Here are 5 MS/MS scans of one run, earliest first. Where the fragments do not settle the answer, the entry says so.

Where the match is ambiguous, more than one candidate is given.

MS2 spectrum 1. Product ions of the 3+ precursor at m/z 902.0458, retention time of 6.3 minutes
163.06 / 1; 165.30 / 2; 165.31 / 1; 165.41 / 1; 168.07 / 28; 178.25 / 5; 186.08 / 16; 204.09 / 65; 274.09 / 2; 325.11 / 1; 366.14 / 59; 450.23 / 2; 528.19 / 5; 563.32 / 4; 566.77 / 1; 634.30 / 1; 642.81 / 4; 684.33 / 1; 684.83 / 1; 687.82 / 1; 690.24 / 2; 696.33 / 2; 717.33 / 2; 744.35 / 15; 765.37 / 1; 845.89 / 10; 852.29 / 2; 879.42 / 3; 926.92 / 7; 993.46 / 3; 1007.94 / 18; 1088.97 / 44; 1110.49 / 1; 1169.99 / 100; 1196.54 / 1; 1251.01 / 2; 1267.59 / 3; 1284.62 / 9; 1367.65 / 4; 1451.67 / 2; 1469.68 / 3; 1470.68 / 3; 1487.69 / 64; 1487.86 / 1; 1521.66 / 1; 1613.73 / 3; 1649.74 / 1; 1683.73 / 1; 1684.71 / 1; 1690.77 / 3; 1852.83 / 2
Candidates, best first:
* YKN[Glycan:HexNAc3Hex5]NSDISSTR	90%
Modified residues: an N-glycan of composition HexNAc3Hex5 on N3 | Calculated monoisotopic mass: 2703.1128 Da | Precursor error: +1.0 ppm | Intensity explained: 70%
Explained peaks: y4 = 450.23, y5 = 563.32, y7 = 765.37, y8 = 879.42, y9 = 993.46, ox HexNAc-2H2O = 168.07, ox HexNAc-H2O = 186.08, ox HexNAc = 204.09, ox HexHexNAc = 366.14, ox Hex2HexNAc = 528.19, Y0++ = 642.81, Y1++ = 744.35, Y2++ = 845.89, Y3++ = 926.92, Y4++ = 1007.94, Y5++ = 1088.97, Y0 = 1284.62, Y1 = 1487.69, Y2 = 1690.77, Y3 = 1852.83

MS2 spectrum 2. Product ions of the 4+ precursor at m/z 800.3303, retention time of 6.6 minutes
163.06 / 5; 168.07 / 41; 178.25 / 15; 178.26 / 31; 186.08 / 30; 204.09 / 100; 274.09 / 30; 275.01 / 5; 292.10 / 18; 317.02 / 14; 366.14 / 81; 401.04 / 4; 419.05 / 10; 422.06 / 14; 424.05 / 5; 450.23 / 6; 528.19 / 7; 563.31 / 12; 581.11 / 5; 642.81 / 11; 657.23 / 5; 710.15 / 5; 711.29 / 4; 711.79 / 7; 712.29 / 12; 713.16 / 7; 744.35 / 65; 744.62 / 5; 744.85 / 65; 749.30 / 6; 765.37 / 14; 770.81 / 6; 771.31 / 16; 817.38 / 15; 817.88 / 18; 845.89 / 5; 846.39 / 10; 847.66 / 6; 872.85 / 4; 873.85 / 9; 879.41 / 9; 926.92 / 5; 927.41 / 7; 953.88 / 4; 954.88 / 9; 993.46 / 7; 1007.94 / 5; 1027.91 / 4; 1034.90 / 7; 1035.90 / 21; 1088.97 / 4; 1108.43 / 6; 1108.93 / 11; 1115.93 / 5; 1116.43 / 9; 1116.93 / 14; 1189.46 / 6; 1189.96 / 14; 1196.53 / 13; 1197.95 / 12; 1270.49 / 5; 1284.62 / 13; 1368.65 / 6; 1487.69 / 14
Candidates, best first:
* YKNNSDISSTR with an N-glycan of about 1914 Da, composition not settled	90%
Explained peaks: y4 = 450.23, y5 = 563.31, y7 = 765.37, y8 = 879.41, y9 = 993.46, b7-H2O = 817.38, ox HexNAc-2H2O = 168.07, ox HexNAc-H2O = 186.08, ox HexNAc = 204.09, ox NeuAc-H2O = 274.09, ox NeuAc = 292.10, ox HexHexNAc = 366.14, ox Hex2HexNAc = 528.19, Y0++ = 642.81, ox HexHexNAcNeuAc = 657.23, Y1++ = 744.35, Y2++ = 845.89, Y3++ = 926.92, Y4++ = 1007.94, Y5++ = 1088.97, Y0 = 1284.62, Y1 = 1487.69, Y1++ iso1 = 744.85, Y2++ iso1 = 846.39, Y3++ iso1 = 927.41

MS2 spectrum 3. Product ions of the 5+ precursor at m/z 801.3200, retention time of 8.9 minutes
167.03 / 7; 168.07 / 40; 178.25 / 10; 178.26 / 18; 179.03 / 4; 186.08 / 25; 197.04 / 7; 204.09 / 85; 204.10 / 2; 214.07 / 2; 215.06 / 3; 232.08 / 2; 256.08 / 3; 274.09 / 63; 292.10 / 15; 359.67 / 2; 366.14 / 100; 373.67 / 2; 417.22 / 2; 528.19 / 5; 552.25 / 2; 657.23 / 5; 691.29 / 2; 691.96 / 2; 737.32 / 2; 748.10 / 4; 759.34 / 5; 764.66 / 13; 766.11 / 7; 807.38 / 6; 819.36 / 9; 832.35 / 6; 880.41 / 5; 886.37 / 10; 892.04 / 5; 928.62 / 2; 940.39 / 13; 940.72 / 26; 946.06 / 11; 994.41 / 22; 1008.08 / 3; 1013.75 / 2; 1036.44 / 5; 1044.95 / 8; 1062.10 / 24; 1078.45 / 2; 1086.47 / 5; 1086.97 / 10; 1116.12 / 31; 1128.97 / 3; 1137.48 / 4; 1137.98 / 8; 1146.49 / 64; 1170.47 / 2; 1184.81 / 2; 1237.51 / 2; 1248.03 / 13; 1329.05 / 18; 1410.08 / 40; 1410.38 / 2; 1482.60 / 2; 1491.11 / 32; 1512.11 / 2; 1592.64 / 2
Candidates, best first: not identified

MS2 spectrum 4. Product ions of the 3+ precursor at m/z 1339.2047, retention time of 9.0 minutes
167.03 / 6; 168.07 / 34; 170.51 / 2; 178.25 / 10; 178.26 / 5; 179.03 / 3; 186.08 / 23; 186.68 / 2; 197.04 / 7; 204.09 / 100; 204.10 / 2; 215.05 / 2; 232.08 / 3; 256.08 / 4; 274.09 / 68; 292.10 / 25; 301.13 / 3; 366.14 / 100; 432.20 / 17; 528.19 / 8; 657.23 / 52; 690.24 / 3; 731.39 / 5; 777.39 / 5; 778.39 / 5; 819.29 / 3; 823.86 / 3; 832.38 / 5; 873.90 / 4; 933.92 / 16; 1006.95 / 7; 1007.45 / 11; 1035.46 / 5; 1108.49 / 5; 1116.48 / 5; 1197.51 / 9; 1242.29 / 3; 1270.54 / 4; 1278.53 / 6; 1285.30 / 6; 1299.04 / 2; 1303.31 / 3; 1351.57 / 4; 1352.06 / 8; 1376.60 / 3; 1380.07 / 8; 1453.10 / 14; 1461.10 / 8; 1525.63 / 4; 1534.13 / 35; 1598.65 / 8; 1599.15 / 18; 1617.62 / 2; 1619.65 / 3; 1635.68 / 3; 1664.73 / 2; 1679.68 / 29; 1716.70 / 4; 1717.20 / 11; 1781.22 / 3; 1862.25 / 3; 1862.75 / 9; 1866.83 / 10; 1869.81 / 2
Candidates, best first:
* HYTN[Glycan:HexNAc4Hex5Fuc1NeuAc2]SSQDVTVPC[Carbamidomethyl]R isolated at M+1	90%
Modified residues: an N-glycan of composition HexNAc4Hex5Fuc1NeuAc2 on N4 and carbamidomethylation on C13 | Calculated monoisotopic mass: 4013.5724 Da | Intensity explained: 66%
Explained peaks: y3 = 432.20, y6 = 731.39, b2 = 301.13, b10-NH3 = 1116.48, ox HexNAc-2H2O = 168.07, ox HexNAc-H2O = 186.08, ox HexNAc = 204.09, ox NeuAc-H2O = 274.09, ox NeuAc = 292.10, ox HexHexNAc = 366.14, ox Hex2HexNAc = 528.19, ox HexHexNAcNeuAc = 657.23, Y0++ = 832.38, Y1++ = 933.92, Y1+Fuc++ = 1006.95, Y2++ = 1035.46, Y2+Fuc++ = 1108.49, Y4++ = 1197.51, Y5++ = 1278.53, Y1 = 1866.83, Y1+Fuc++ iso1 = 1007.45

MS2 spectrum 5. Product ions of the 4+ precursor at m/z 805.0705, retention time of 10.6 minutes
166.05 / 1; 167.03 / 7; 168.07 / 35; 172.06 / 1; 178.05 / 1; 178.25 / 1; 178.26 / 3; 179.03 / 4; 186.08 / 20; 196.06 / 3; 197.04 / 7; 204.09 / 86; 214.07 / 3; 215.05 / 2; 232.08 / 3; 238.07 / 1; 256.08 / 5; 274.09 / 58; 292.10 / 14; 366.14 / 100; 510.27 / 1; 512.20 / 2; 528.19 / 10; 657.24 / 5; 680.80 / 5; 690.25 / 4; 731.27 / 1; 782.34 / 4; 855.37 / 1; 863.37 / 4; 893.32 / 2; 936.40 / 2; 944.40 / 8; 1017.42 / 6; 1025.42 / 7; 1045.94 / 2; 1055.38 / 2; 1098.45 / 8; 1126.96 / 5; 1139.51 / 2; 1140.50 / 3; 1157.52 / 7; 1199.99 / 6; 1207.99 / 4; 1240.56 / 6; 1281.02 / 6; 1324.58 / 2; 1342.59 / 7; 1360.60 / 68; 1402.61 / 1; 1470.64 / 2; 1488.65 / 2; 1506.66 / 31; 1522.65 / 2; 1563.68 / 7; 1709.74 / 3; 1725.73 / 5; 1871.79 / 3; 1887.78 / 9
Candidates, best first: no reliable match

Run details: The biological material was derived from Homo sapiens. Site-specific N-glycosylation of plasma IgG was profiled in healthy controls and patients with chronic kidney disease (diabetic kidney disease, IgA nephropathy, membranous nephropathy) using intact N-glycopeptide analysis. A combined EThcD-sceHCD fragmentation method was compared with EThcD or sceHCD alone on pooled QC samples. Conditions of this sample: material: blood plasma IgG; clinical group: healthy control. Enzymatic digestion was performed using trypsin. Note that the data were acquired on Orbitrap Fusion Lumos with HCD fragmentation.